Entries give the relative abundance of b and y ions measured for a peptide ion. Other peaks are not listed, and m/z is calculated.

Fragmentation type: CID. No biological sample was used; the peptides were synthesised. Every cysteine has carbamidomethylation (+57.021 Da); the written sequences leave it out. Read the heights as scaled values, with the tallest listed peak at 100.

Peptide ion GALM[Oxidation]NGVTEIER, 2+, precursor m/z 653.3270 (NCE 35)
175.119 1 y1
242.150 6 b3
304.162 21 y2
389.185 15 b4
402.217 1 y7^2
417.246 32 y3
459.238 1 y8^2
503.228 8 b5
532.756 48 y9^2
546.288 31 y4
560.250 5 b6
589.298 92 y10^2
624.816 9 y11^2
647.336 100 y5
659.318 1 b7
746.404 19 y6
760.366 9 b8
803.426 46 y7
889.408 11 b9
917.469 57 y8
1002.492 15 b10
1064.504 19 y9
1131.535 11 b11
1177.588 1 y10

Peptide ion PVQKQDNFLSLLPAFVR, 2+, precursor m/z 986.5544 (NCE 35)
274.187 1 y2
325.187 6 b3
421.256 3 y3
453.282 5 b4
479.243 1 b8^2
492.293 3 y4
508.319 1 y9^2
579.301 2 b10^2
581.341 4 b5
581.853 4 y10^2
589.346 100 y5
635.843 1 b11^2
692.385 1 b12^2
696.367 11 b6
696.388 11 y12^2
702.430 35 y6
760.417 2 y13^2
776.430 1 b14^2
810.410 7 b7
815.514 14 y7
824.464 18 y14^2
849.964 1 b15^2
888.494 13 y15^2
899.499 2 b16^2
902.546 44 y8
938.028 4 y16^2
957.479 22 b8
1015.630 22 y9
1070.563 17 b9
1157.595 6 b10
1162.698 12 y10
1270.679 19 b11
1276.741 30 y11
1383.763 68 b12
1391.768 29 y12
1480.816 1 b13
1519.827 33 y13
1551.853 3 b14
1647.922 10 y14
1698.921 2 b15
1775.980 1 y15
1797.990 8 b16
1875.049 1 y16

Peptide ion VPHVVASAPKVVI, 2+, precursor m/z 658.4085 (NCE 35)
197.128 1 b2
231.170 1 y2
302.184 1 b6^2
330.239 1 y3
334.187 3 b3
345.700 1 b7^2
357.231 1 y7^2
381.219 1 b8^2
433.256 6 b4
442.284 1 y9^2
458.334 1 y4
493.793 5 b10^2
532.324 7 b5
543.327 35 b11^2
555.386 9 y5
560.348 100 y11^2
592.861 76 b12^2
603.361 8 b6
608.874 9 y12^2
626.424 6 y6
690.393 4 b7
713.456 7 y7
761.430 13 b8
784.493 9 y8
858.483 1 b9
883.561 19 y9
982.630 4 y10
986.578 3 b10
1085.647 5 b11
1119.688 1 y11
1184.715 2 b12

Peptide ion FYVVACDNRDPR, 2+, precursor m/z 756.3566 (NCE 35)
272.172 39 y2
311.139 1 b2
387.199 1 y3
410.207 1 b3
502.222 1 y8^2
509.276 1 b4
543.300 1 y4
551.757 1 y9^2
563.261 1 b9^2
580.313 1 b5
601.291 1 y10^2
657.343 3 y5
669.301 2 b11^2
740.344 1 b6
855.371 1 b7
932.400 1 y7
969.413 1 b8
1003.437 1 y8
1102.506 1 y9
1125.515 1 b9
1201.574 1 y10
1240.542 100 b10
1337.594 1 b11
1364.638 1 y11

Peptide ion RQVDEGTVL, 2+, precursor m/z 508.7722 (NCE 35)
231.170 14 y2
250.135 1 b4^2
285.167 1 b2
314.656 1 b5^2
332.218 1 y3
343.167 1 b6^2
389.239 2 y4
393.691 8 b7^2
443.225 100 b8^2
518.282 3 y5
628.305 4 b5
633.309 3 y6
685.326 2 b6
732.377 1 y7
786.374 40 b7
860.436 1 y8
885.442 29 b8

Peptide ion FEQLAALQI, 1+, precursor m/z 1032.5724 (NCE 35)
373.245 1 y3
405.177 3 b3
444.282 1 y4
515.319 3 y5
518.261 3 b4
589.298 15 b5
628.403 4 y6
660.335 39 b6
756.461 23 y7
773.419 100 b7
885.504 1 y8
901.478 76 b8

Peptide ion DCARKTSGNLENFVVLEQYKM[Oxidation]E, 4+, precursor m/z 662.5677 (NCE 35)
211.104 1 b5^3
212.099 1 y3^2
252.105 1 b4^2
276.065 2 b2
293.631 1 y4^2
295.096 8 y2
316.153 1 b5^2
347.102 1 b3
357.660 2 y5^2
366.677 1 b6^2
368.514 1 b10^3
410.193 1 b7^2
411.528 1 b11^3
422.181 2 y6^2
423.191 14 y3
449.542 1 b12^3
478.723 5 y7^2
498.565 8 b13^3
503.203 1 b4
528.258 7 y8^2
531.588 14 b14^3
552.267 2 b10^2
564.611 23 b15^3
577.792 3 y9^2
586.254 21 y4
616.788 2 b11^2
631.298 3 b5
645.319 20 b17^3
651.326 6 y10^2
673.810 10 b12^2
688.006 7 b18^3
708.347 1 y11^2
714.313 19 y5
715.689 9 y18^3
732.346 2 b6
747.344 39 b13^2
767.723 1 y19^3
785.058 18 b20^3
791.402 3 y20^3
796.878 69 b14^2
819.378 3 b7
829.411 7 y13^2
843.355 18 y6
844.746 12 y21^3
846.412 100 b15^2
876.399 2 b8
886.432 2 y14^2
902.954 30 b16^2
956.439 10 y7
958.459 3 y16^2
967.475 9 b17^2
990.442 2 b9
1031.505 19 b18^2
1055.508 7 y8
1103.526 1 b10
1113.036 22 b19^2
1154.576 1 y9
1177.084 21 b20^2
1186.599 1 y20^2
1232.569 1 b11
1250.602 1 b21^2
1301.645 1 y10
1346.612 1 b12
1415.688 1 y11
1493.680 1 b13

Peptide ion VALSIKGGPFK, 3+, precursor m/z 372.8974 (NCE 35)
147.113 1 y1
171.113 9 b2
196.121 1 y3^2
224.631 1 y4^2
253.142 1 y5^2
284.197 1 b3
294.181 1 y2
306.708 1 b6^2
317.190 1 y6^2
335.218 1 b7^2
363.729 1 b8^2
391.234 1 y3
412.255 1 b9^2
417.248 10 y8^2
448.255 1 y4
473.790 100 y9^2
484.313 1 b5
485.790 1 b10^2
505.277 2 y5
509.308 68 y10^2
612.408 1 b6
633.372 1 y6
726.451 1 b8
746.456 1 y7
833.488 1 y8

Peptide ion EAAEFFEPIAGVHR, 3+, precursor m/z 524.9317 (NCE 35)
175.119 1 y1
201.087 7 b2
206.127 1 y3^2
234.638 1 y4^2
270.156 1 y5^2
272.124 1 b3
312.178 1 y2
401.167 1 b4
411.246 1 y3
439.746 5 y8^2
468.268 1 y4
513.280 17 y9^2
539.305 1 y5
548.235 1 b5
586.814 100 y10^2
651.336 6 y11^2
686.854 7 y12^2
695.304 1 b6
722.373 1 y13^2
749.442 2 y7
824.346 1 b7
878.484 1 y8
921.399 1 b8
1025.553 1 y9
1034.483 1 b9
1105.520 1 b10
1162.542 1 b11
1172.621 1 y10

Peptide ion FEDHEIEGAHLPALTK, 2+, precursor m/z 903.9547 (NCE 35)
277.118 1 b2
361.245 4 y3
392.145 1 b3
432.282 2 y4
479.201 1 b8^2
529.204 78 b4
529.334 78 y5
575.335 1 y11^2
583.249 6 b10^2
639.856 10 y12^2
642.419 24 y6
658.247 32 b5
708.386 62 y13^2
723.836 17 b13^2
765.899 42 y14^2
771.331 36 b6
779.477 23 y7
780.378 38 b14^2
830.902 17 b15^2
850.515 8 y8
900.373 1 b7
907.536 3 y9
957.395 6 b8
1028.432 26 b9
1036.579 36 y10
1149.663 34 y11
1165.491 29 b10
1278.575 100 b11
1278.705 100 y12
1375.628 2 b12
1415.764 1 y13
1446.665 6 b13
1530.791 1 y14
1559.749 8 b14
1660.797 1 b15

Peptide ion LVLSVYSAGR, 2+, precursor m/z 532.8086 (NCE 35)
175.119 1 y1
213.160 30 b2
232.140 6 y2
277.140 1 y5^2
303.178 9 y3
326.244 13 b3
326.674 13 y6^2
370.190 1 y7^2
390.210 23 y4
413.276 10 b4
426.732 27 y8^2
476.267 1 y9^2
512.344 28 b5
553.273 100 y5
652.341 23 y6
675.408 11 b6
739.373 52 y7
762.440 5 b7
833.477 3 b8
852.457 99 y8
890.498 1 b9
951.526 1 y9

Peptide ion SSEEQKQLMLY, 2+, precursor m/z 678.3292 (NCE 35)
182.081 1 y1
295.165 23 y2
304.114 1 b3
345.159 1 b6^2
398.225 1 y6^2
409.188 1 b7^2
426.206 8 y3
433.157 4 b4
462.255 1 y7^2
465.730 2 b8^2
526.776 1 y8^2
531.250 34 b9^2
539.290 3 y4
561.215 13 b5
587.792 100 b10^2
591.297 3 y9^2
634.813 1 y10^2
667.348 2 y5
689.310 2 b6
795.443 5 y6
817.369 5 b7
923.502 4 y7
930.453 20 b8
1052.544 2 y8
1061.493 62 b9
1174.577 5 b10
1181.587 1 y9